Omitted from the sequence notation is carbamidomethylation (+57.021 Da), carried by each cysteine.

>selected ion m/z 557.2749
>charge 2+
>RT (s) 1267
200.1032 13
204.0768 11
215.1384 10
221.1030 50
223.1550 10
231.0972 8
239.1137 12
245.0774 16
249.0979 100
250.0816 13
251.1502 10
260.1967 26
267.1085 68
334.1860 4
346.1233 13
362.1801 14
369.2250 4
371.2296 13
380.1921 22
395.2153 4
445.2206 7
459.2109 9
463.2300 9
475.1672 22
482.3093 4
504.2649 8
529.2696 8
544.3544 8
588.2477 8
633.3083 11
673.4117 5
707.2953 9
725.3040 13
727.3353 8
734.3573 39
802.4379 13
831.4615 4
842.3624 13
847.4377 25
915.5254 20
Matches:
1) EHITEDELK | 99%
Modifications: none
Elemental formula: C47H76N12O19
Calculated monoisotopic mass: 1112.5350 Da
Mass error: +0.3 ppm
Intensity explained: 70%
Bonds covered: 6 of 8
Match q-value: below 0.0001
Protein: Heat shock protein (LMXM_18_1370, E9ARS1)
Position in protein: 712-720
Organism: Leishmania mexicana
Precursor neutral mass: 1112.535 Da
Order not fixed by the main ion series: E1-H2, L8-K9
Assignments: 215.14 = int IT | 223.16 = int HI-CO | 231.10 = int TE | 239.11 = a2 | 245.08 = int ED | 249.10 = b2-H2O | 251.15 = int HI | 260.20 = y2 | 267.11 = b2 | 346.12 = int TED | 362.18 = b3-H2O | 371.23 = y3-H2O | 380.19 = b3 | 459.21 = int ITED | 463.23 = b4-H2O | 475.17 = int TEDE | 504.26 = y4 | 633.31 = y5 | 707.30 = b6-H2O | 725.30 = b6 | 734.36 = y6 | 847.44 = y7

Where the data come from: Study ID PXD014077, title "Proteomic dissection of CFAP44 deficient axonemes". Derived from Leishmania mexicana MHOM/GT/2001/U1103. The proteins underwent trypsin digestion. Acquisition: HCD on Q Exactive.